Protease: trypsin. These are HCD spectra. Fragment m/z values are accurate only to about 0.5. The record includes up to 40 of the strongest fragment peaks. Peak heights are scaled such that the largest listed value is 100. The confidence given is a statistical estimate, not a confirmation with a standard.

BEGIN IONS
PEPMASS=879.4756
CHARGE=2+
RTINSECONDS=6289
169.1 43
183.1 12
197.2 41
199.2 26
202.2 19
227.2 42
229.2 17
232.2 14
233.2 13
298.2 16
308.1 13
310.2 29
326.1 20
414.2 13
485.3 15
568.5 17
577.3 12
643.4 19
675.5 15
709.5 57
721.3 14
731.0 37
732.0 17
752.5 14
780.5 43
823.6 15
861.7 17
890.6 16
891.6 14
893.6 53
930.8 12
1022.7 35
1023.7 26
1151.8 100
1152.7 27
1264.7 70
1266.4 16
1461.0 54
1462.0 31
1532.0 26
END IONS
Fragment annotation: 199.2 a2 | 227.2 b2 | 232.2 y2 | 298.2 b3 | 709.5 y6 | 731.0 y13++ | 780.5 y7 | 893.6 y8 | 1022.7 y9 | 1023.7 y9 13C | 1151.8 y10 | 1152.7 y10 13C | 1264.7 y11 | 1461.0 y13 | 1462.0 y13 13C | 1532.0 y14
Sequences that fit:
  IIAPVIEELAGQYEGR | almost certain, 99%
Modified residues: none
Calculated monoisotopic mass: 1756.9359 Da
Precursor neutral mass: 1756.937 Da
Residues whose order the peaks leave open: P4-V5, G11-E14, G15-R16